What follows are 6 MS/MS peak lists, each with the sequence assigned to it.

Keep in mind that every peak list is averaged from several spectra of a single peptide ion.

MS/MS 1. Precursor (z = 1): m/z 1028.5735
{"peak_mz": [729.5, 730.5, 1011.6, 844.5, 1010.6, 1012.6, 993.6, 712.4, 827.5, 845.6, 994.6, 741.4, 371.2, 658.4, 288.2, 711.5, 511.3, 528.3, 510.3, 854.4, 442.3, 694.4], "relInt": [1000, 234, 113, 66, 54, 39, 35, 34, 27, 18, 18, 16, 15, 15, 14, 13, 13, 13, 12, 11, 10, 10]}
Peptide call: LADALQELR (0.99)
Bond coverage: 2 of 8
Fragment assignments:
y6+	729.5
y7+	844.5
p-H2O+	1010.6
p-NH3+	1011.6
y6+ isotope	730.5
y7+ isotope	845.6

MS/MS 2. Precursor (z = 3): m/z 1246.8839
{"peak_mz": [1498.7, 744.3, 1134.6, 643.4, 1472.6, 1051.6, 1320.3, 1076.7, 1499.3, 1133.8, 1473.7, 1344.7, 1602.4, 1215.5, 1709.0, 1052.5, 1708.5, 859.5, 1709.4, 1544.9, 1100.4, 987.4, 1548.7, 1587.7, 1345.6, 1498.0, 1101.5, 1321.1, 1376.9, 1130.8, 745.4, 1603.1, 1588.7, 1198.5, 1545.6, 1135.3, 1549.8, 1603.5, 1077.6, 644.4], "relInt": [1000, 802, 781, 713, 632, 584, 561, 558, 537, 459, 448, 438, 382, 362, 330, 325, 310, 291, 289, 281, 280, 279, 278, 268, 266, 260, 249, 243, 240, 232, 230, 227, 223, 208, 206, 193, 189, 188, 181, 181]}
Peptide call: LPLPDDREDGELEEGELEDDGAEDIQDTPGGQER (0.90)
Bond coverage: 13 of 33
Fragment assignments:
y6+	643.4
y7+	744.3
y8+	859.5
y9+	987.4
y10+	1100.4
y11+	1215.5
y14+	1472.6
y15+	1587.7
y21++	1130.8
y28++	1544.9
y29++	1602.4
y31++	1708.5
b9+	1051.6
b19++	1076.7
b20++	1133.8
b24++	1320.3
b25++	1376.9
b27++	1498.0
b28++	1548.7
y11-NH3+ or b22++	1198.5
y12+ or y25++	1344.7
y6+ isotope	644.4
y7+ isotope	745.4
b9+ isotope	1052.5
y14+ isotope	1473.7
y15+ isotope	1588.7

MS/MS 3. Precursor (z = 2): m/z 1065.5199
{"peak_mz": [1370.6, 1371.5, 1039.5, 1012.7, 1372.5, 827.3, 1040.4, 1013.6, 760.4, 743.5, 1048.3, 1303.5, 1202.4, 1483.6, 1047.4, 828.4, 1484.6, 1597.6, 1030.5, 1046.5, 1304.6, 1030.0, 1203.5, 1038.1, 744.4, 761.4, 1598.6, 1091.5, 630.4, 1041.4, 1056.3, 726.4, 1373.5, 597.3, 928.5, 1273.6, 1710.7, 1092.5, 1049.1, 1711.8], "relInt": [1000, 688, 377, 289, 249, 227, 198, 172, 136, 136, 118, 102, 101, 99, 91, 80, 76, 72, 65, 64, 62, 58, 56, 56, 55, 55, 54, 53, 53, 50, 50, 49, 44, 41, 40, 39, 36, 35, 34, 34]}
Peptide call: KYQLNLPAYPDTEC(+57.02)VYR (0.99)
Bond coverage: 10 of 16
Fragment assignments:
y4+	597.3
y5+	726.4
y6+	827.3
y8+	1039.5
y9+	1202.4
y10+	1273.6
y11+	1370.6
y12+	1483.6
y13+	1597.6
y14+	1710.7
b6+	760.4
b8+	928.5
b9+	1091.5
b11+	1303.5
b5-NH3+	630.4
b6-NH3+	743.5
b6-NH3+ isotope	744.4
b6+ isotope	761.4
y6+ isotope	828.4
y8+ isotope	1040.4
b9+ isotope	1092.5
y9+ isotope	1203.5
b11+ isotope	1304.6
y11+ isotope	1371.5
y12+ isotope	1484.6
y13+ isotope	1598.6
y14+ isotope	1711.8

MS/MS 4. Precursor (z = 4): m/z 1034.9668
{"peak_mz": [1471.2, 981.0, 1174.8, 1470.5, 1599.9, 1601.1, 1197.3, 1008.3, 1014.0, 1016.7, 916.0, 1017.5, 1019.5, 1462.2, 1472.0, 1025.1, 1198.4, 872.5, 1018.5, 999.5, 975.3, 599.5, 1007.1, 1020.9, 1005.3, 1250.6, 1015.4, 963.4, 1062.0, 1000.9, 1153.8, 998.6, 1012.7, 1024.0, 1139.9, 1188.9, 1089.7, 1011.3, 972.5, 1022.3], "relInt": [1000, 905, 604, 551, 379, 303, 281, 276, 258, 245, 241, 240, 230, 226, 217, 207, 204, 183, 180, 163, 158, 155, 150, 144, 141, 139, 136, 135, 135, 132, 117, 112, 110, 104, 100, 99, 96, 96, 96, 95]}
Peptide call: LHTYTPPQC(+57.02)VPENTGYTYALSSSYSSDALDFETEHR (0.90)
Bond coverage: 10 of 35
Fragment assignments:
y15++	872.5
y16++	916.0
y17++	972.5
y18++	1008.3
y19++	1089.7
y20++	1139.9
y26++	1470.5
y27+++	1014.0
y28++	1599.9
y31+++	1174.8
b10++	599.5
b18++	1062.0

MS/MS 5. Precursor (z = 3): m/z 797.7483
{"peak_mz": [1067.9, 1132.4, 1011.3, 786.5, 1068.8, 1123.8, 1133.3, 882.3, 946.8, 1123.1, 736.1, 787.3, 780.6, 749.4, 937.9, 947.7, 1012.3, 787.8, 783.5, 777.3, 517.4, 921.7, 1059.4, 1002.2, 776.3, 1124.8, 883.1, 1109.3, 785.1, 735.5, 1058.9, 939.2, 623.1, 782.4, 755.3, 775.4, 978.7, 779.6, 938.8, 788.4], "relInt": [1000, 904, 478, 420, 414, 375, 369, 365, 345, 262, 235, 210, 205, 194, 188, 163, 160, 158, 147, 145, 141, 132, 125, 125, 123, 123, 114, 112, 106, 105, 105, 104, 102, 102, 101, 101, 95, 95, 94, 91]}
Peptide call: KEIEEYELLHTLNFDSVRR (0.99)
Bond coverage: 10 of 18
Fragment assignments:
y4+	517.4
y6+	779.6
y10++	623.1
y12++	736.1
y14++	882.3
y15++	946.8
y16++	1011.3
y17++	1067.9
y18++	1132.4
y18+++	755.3
b18++	1109.3
b6-NH3+	775.4

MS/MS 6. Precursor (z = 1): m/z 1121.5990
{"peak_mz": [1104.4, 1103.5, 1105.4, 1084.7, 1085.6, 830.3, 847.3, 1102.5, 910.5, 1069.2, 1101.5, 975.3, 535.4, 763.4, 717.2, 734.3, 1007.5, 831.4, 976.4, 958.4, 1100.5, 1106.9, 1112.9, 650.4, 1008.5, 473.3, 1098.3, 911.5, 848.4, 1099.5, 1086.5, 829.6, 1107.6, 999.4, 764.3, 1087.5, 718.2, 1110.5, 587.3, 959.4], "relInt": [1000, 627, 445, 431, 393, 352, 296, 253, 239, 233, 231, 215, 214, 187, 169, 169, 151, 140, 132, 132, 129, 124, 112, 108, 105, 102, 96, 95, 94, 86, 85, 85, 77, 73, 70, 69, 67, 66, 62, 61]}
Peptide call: NPFLDFLQK (0.99)
Bond coverage: 8 of 8
Fragment assignments:
y4+	535.4
y5+	650.4
y6+	763.4
y7+	910.5
y8+	1007.5
b5+	587.3
b6+	734.3
b7+	847.3
b8+	975.3
b7-NH3+	830.3
p-H2O+	1103.5
y6+ isotope	764.3
b7-NH3+ isotope	831.4
b7+ isotope	848.4
y7+ isotope	911.5
b8+ isotope	976.4
y8+ isotope	1008.5

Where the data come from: The sample is from Rattus norvegicus. The spectra were recorded with CID fragmentation. Fragment m/z values are accurate only to about 0.5.